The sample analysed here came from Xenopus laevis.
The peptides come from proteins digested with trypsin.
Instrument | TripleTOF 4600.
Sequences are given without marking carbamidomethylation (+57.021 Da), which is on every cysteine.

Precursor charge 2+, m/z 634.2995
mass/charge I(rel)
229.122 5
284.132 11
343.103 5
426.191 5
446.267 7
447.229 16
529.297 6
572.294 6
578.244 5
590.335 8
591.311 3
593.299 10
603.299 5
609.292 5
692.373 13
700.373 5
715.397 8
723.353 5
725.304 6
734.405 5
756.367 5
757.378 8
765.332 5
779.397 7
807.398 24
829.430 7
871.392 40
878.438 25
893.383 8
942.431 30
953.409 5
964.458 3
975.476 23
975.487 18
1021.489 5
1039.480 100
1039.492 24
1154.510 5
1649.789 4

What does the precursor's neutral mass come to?
In daltons, 1266.584, from (m/z − 1.00728) × 2.

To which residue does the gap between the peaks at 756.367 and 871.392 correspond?
The gap comes to 115.025. The residue that fits is aspartate (D), residue mass 115.027.

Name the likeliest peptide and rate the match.
LDPADYM(+15.99)GLEK
ID confidence: 99%
Close rivals: none

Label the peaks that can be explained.
1039.480 → y9
871.392 → y7
942.431 → y8
807.398 → y7-CH4SO
975.487 → y9-CH4SO
593.299 → y5
446.267 → y4
229.122 → b2
756.367 → y6
1021.489 → y9-H2O
1154.510 → y10

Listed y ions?
y4, y5, y6, y7, y8, y9 and y10.

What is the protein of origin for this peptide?
NADPH:adrenodoxin oxidoreductase, mitochondrial (fdxr.L, Q5XGT9), residues 248 to 258; number of other genes with the same peptide: 1.

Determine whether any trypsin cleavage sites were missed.
There are none.